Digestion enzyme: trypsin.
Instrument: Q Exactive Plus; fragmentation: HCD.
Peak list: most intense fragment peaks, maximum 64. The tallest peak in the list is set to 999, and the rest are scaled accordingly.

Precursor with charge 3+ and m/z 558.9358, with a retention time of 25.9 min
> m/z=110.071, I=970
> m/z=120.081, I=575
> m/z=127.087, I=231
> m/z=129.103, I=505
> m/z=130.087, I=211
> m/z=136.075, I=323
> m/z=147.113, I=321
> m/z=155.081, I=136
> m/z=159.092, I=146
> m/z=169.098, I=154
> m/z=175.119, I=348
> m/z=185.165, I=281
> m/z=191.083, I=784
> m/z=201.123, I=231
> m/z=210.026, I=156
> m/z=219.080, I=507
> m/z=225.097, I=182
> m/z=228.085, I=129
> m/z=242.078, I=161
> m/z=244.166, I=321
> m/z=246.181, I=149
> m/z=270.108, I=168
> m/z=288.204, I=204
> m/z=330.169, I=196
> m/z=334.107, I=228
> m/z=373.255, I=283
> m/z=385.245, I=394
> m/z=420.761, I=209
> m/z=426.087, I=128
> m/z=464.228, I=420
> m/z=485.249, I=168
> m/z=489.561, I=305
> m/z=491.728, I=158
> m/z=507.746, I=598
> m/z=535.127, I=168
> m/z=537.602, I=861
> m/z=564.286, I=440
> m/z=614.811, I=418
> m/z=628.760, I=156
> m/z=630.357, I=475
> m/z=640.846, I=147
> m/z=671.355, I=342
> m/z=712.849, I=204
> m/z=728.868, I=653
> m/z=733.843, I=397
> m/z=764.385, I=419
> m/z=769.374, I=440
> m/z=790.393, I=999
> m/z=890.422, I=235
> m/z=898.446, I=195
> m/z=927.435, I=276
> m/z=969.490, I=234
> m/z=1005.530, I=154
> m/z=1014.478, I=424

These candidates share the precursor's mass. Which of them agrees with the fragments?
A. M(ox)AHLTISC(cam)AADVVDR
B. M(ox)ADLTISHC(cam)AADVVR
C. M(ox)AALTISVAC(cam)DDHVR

Option B: M(ox)ADLTISHC(cam)AADVVR. How many b and y ions match? 4 for A, 14 for B and 4 for C.

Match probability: 99%
Marked peaks: 110.071 = imm. H | 155.081 = b2-CH4SO | 175.119 = y1 | 191.083 = a2 | 201.123 = int IS | 219.080 = b2 | 225.097 = int SH | 270.108 = b3-CH4SO | 330.169 = int DLT | 334.107 = b3 | 373.255 = y3 | 464.228 = y8 2+ | 507.746 = y9 2+ | 537.602 = prec-CH4SO 3+ | 564.286 = y10 2+ | 614.811 = y11 2+ | 630.357 = y6 | 671.355 = y12 2+ | 728.868 = y13 2+ | 764.385 = y14 2+ | 790.393 = y7 | 1014.478 = y9